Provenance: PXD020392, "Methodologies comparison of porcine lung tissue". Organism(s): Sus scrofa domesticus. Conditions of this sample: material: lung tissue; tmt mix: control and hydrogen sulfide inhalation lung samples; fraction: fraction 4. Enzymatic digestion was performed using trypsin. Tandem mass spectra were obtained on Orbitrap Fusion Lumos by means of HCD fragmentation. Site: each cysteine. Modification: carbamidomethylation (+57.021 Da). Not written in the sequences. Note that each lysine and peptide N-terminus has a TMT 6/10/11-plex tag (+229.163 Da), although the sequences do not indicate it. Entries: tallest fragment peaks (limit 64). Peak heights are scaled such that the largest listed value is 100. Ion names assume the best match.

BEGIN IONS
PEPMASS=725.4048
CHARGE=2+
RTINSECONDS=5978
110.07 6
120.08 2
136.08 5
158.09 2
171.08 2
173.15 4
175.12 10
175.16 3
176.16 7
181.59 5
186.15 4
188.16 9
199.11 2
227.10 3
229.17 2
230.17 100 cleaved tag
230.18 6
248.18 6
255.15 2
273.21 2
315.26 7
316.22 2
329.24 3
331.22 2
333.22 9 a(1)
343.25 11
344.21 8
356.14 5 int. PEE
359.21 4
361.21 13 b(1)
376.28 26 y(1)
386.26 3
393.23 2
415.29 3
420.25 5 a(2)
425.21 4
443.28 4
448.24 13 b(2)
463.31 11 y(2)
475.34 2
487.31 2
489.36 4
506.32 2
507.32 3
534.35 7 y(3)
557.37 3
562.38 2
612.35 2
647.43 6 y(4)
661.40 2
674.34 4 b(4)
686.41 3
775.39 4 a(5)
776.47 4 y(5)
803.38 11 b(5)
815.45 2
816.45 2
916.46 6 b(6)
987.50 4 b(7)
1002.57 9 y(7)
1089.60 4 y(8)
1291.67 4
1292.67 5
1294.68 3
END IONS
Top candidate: MSPEELASK
Estimated probability: 99%
Runners-up: none
Mods: only the fixed ones
Elemental formula: C57[13C]8H110N12[15N]2O20S
Error: -0.0 ppm
Measured neutral mass: 1448.795 Da
Order taken from the database: P3-E4